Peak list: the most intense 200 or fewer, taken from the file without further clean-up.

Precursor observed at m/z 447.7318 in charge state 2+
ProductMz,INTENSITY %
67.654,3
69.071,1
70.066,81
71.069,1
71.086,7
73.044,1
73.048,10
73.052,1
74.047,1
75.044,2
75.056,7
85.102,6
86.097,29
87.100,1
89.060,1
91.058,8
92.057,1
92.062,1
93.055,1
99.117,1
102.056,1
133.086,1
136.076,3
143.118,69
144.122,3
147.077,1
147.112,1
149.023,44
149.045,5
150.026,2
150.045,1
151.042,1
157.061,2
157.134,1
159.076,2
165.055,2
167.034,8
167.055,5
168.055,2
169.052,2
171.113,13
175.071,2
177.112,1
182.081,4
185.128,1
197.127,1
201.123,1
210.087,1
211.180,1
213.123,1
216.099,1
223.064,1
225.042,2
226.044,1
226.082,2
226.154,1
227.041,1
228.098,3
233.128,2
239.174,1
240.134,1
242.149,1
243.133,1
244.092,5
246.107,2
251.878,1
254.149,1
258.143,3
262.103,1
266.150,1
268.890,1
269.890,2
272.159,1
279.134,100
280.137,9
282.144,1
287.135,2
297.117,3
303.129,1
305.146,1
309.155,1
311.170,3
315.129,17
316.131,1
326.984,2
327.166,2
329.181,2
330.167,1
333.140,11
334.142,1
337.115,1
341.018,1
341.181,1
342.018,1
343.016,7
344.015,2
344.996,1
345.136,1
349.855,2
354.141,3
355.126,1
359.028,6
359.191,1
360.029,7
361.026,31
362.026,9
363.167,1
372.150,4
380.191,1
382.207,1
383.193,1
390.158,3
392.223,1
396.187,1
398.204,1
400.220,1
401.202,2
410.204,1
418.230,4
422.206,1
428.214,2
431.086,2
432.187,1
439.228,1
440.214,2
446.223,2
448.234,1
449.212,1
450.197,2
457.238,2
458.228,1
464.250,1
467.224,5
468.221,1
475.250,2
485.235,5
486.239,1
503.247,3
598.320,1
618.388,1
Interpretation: GISSSAIPY [secure, 98%]
Modified residues: none | Molecular formula: C40H63N9O14 | Precursor error: -0.4 ppm | Intensity explained: 56% | Cleavages seen: 5 of 8 | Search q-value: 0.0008 | Protein: Small ribosomal subunit protein uS15 (RPS13, P05756) | Organism: Saccharomyces cerevisiae | Measured neutral mass: 893.449 Da | Termini: one end was not made by the enzyme
Ions assigned: 70.066 [immonium P], 71.069 [immonium P+i], 86.097 [immonium L/I], 87.100 [immonium L/I+i], 136.076 [immonium Y], 143.118 [a2], 144.122 [a2+i], 147.077 [internal SS-28], 157.061 [internal SS-18], 157.134 [internal AI-28], 159.076 [internal SA], 171.113 [b2], 175.071 [internal SS], 182.081 [y1], 185.128 [internal AI], 201.123 [internal IS], 228.098 [internal SSA-18], 240.134 [b3-18], 244.092 [internal SSS-18], 246.107 [internal SSA], 254.149 [internal SAI-18], 258.143 [b3], 262.103 [internal SSS], 272.159 [internal SAI], 279.134 [y2], 280.137 [y2+i], 327.166 [b4-18], 333.140 [internal SSSA], 334.142 [internal SSSA+i], 359.191 [internal SSAI], 392.223 [y3], 475.250 [a6], 485.235 [b6-18], 486.239 [b6-18+i], 503.247 [b6], 598.320 [b7-18]

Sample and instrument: Source organism: Saccharomyces cerevisiae. Recorded for this sample: strain: BY4741; material: cells; genotype: MAK3-protein A tagged; treatment: bait Mak3p (NatC); extract: IgG affinity purification of translating ribosomes (sel-TRAP). Digestion of the proteins employed trypsin. Acquired on Q Exactive with HCD.